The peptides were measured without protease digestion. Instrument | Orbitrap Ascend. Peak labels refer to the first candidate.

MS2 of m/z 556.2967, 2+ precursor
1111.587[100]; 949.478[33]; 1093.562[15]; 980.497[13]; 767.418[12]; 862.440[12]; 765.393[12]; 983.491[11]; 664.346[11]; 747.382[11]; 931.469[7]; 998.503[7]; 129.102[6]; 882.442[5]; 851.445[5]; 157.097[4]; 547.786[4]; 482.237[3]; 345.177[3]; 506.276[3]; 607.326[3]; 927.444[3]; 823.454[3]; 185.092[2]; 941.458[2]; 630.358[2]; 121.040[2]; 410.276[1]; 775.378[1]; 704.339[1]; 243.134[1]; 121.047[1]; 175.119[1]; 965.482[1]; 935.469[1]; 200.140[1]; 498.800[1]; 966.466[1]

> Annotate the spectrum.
{"1111.587": "parent", "980.497": "b(8)", "767.418": "y(6)", "983.491": "y(8)", "882.442": "y(7)", "851.445": "b(7)", "547.786": "parent-NH3(2+)", "482.237": "b(4)", "345.177": "b(3)", "823.454": "a(7)", "630.358": "y(5)", "243.134": "y(2)-H2O", "965.482": "y(8)-H2O", "966.466": "y(8)-NH3"}

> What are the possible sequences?
  KTDHRNVEL	0.99

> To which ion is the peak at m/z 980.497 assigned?
m/z 980.497 = b(8); the first 8 residues (KTDHRNVE), charge 1+.

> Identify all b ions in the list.
b3, b4, b7 and b8.